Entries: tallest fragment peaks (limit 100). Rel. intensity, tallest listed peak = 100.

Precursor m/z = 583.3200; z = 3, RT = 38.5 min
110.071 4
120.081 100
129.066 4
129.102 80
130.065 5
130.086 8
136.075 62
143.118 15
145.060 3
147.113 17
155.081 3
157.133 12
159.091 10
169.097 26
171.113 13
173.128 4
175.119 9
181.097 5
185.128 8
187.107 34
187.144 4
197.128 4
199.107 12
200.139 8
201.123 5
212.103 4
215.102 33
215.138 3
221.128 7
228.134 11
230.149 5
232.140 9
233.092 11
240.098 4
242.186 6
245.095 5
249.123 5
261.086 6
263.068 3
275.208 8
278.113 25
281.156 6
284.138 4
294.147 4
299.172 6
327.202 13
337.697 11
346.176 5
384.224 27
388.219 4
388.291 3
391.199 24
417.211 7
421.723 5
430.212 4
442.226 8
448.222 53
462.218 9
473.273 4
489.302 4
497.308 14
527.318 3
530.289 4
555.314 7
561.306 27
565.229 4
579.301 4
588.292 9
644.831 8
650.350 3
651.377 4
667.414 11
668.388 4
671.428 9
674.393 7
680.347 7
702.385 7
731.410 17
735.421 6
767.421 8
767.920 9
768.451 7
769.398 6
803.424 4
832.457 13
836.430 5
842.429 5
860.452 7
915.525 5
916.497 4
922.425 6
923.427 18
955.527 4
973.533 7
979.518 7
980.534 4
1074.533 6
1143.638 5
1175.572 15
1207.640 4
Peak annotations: 147.113 is y1+; 294.147 is y2+; 391.199 is y3+; 448.222 is y4+; 561.306 is y5+; 281.156 is y5++; 674.393 is y6+; 337.697 is y6++; 731.410 is y7+; 832.457 is y8+; 979.518 is y9+; 1207.640 is y11+; 767.421 is y14++; 215.102 is b2+; 769.398 is b7+; 1074.533 is b10+; 129.102 is y1-H2O+; 130.086 is y1-NH3+; 230.149 is y2-CH4SO+; 327.202 is y3-CH4SO+; 384.224 is y4-CH4SO+; 430.212 is y4-H2O+; 497.308 is y5-CH4SO+; 667.414 is y7-CH4SO+; 915.525 is y9-CH4SO+; 1143.638 is y11-CH4SO+; 735.421 is y14-CH4SO++; 187.107 is a2+; 442.226 is internal DPTK; 555.314 is internal PTKDI; 702.385 is internal PTKDIF; 120.081 is immonium F; 767.920 is y14++ isotope
Suggested sequence: VDPTKDIFTGLIGPM[+15.9949]K
Match confidence: 90%
PTMs: oxidation on M15; Stretches of unproven order: V1-D2, P3-K5, D6-I7

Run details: Source species: Homo sapiens. The sample: material: urine; clinical group: healthy; extract: protein fraction (ultrafiltration retentate, digested); fraction: fraction 6; method: LC-MS/MS, Q Exactive. Fragmentation type: HCD.